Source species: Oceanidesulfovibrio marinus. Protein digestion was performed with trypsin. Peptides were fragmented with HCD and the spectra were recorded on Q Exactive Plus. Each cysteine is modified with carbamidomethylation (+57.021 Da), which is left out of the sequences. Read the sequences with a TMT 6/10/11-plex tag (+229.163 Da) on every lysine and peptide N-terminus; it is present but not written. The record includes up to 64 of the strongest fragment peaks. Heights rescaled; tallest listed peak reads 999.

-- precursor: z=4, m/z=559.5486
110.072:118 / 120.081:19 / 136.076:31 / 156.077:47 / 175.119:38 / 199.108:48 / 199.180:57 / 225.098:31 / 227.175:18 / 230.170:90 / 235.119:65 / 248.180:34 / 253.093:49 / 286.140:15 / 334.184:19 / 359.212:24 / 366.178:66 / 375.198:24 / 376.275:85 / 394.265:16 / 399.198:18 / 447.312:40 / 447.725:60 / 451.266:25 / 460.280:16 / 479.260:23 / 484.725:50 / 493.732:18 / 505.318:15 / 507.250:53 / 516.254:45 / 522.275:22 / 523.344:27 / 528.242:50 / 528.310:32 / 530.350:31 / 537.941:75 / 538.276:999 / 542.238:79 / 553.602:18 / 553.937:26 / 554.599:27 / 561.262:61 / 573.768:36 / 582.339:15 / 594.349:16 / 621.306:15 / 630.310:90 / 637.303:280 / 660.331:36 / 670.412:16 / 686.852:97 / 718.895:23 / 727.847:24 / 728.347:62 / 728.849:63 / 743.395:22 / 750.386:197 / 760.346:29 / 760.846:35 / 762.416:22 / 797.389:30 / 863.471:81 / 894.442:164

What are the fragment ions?
y1 = 175.12, y3 = 375.20, y5 = 561.26, y6 = 660.33, y7 = 797.39, y7(2+) = 399.20, y8 = 894.44, y8(2+) = 447.73, y9(2+) = 516.25, y10(2+) = 573.77, y11(2+) = 630.31, y12(2+) = 686.85, y13(2+) = 743.40, b1 = 359.21, b2 = 522.28, b3 = 637.30, b4 = 750.39, b5 = 863.47, y9-H2O(2+) = 507.25, y11-H2O(2+) = 621.31, int. VGE = 286.14, int. IDH = 366.18, int. IIDH = 479.26, imm(H) = 110.07, imm(Y) = 136.08, intact tag = 230.17

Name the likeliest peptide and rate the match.
EYDLLIIDHPHVGEAER, 99%

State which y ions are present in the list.
y1, y3, y5, y6, y7, y8, y9, y10, y11, y12 and y13.

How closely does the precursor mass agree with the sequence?
Theoretical m/z = 559.5456, thus error = +5.3 ppm.

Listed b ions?
b1, b2, b3, b4 and b5.